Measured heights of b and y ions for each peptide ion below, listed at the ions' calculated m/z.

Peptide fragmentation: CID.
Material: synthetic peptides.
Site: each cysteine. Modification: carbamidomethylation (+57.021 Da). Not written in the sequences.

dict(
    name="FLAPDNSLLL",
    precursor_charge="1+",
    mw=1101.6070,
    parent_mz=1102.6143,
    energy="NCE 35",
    mz_values=[771.425, 971.520, 842.462, 858.436, 745.352, 658.320, 445.302, 544.277, 674.372, 955.546, 559.345],
    intensity_values=[9999, 5898, 4299, 2900, 800, 600, 300, 300, 200, 200, 100],
    ion=["y7", "b9", "y8", "b8", "b7", "b6", "y4", "b5", "y6", "y9", "y5"]
)

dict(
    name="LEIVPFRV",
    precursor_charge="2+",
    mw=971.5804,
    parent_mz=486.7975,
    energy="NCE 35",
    mz_values=[518.309, 730.461, 455.286, 243.134, 617.377, 356.218, 428.258, 365.734, 259.658, 421.256, 430.255],
    intensity_values=[9999, 5800, 5600, 3798, 3000, 2500, 1100, 300, 200, 200, 200],
    ion=["y4", "y6", "b4", "b2", "y5", "b3", "b7++", "y6++", "y4++", "y3", "y7++"]
)

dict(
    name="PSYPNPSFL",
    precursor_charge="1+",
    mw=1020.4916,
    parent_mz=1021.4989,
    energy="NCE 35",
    mz_values=[674.351, 837.414, 463.255, 890.404, 559.251, 656.304, 743.336, 445.208, 348.155, 577.298, 924.446],
    intensity_values=[9999, 4399, 3899, 3100, 2099, 700, 700, 500, 300, 300, 200],
    ion=["y6", "y7", "y4", "b8", "b5", "b6", "b7", "b4", "b3", "y5", "y8"]
)

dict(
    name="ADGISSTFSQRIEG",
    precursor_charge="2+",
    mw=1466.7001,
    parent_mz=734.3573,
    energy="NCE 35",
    mz_values=[696.841, 1111.538, 632.289, 689.358, 575.778, 836.426, 1024.506, 1263.633, 474.267, 937.474, 1150.549, 602.326, 641.325, 698.839, 994.448, 357.177, 779.357, 444.209, 512.757, 531.241, 612.815, 318.166, 244.093, 866.389, 556.273],
    intensity_values=[9999, 4799, 3701, 3501, 2600, 2600, 2500, 2300, 2099, 1500, 1500, 1400, 1100, 1000, 900, 800, 700, 500, 500, 500, 500, 400, 300, 300, 200],
    ion=["b13++", "y10", "b7", "y6", "b11++", "y7", "y9", "b12", "y4", "y8", "b11", "y5", "y12++", "y13++", "b10", "b4", "b8", "b5", "y9++", "b6", "y11++", "y3", "b3", "b9", "y10++"]
)